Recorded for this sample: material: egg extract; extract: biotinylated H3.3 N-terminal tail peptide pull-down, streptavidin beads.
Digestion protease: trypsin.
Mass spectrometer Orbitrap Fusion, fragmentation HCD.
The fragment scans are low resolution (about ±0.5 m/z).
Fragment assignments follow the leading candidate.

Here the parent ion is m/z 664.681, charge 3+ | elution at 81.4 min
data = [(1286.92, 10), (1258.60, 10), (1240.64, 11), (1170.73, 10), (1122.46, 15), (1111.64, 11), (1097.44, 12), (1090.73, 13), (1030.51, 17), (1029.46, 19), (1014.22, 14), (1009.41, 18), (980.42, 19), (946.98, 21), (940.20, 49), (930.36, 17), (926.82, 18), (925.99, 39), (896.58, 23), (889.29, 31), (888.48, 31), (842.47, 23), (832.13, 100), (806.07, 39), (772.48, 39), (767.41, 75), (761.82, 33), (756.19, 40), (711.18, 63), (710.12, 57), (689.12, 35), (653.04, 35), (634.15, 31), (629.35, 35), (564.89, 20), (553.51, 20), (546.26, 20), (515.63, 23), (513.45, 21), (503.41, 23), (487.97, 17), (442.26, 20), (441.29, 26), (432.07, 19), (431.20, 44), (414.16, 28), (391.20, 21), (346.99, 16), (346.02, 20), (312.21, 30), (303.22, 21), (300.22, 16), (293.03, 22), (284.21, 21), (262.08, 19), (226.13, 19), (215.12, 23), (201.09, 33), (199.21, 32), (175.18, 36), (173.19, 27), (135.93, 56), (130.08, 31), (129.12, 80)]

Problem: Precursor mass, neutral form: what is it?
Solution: 1991.021 Da. Working: subtract the proton mass 1.00728 from the m/z, then multiply by 3.

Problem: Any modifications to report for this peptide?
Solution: Yes, it is modified: acetylation on the N-terminus.

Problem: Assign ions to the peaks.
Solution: 129.12 [y1-H2O], 135.93 [Imm-Y], 173.19 [a2], 201.09 [b2], 303.22 [y2], 312.21 [b3-H2O], 431.20 [y3], 441.29 [b4-H2O], 515.63 [y8++], 546.26 [y4], 564.89 [y9++], 629.35 [y10++], 711.18 [y11++], 767.41 [y12++], 772.48 [y6], 832.13 [y13++], 896.58 [y14++], 940.20 [y15++], 1029.46 [y8], 1111.64 [y9-NH3], 1240.64 [y10-NH3]

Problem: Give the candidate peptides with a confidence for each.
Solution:
1. (+42.01)-ASEELYEVEQIIDKRK (99%)

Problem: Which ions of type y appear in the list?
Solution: y2, y3, y4, y6, y8, y9, y10, y11, y12, y13, y14 and y15.

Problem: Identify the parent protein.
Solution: Chromodomain Y-like protein isoform X1 (cdyl.S, A0A1L8FS80), residues 2 to 17.

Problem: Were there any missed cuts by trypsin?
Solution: The sequence shows 2: after K14 and R15.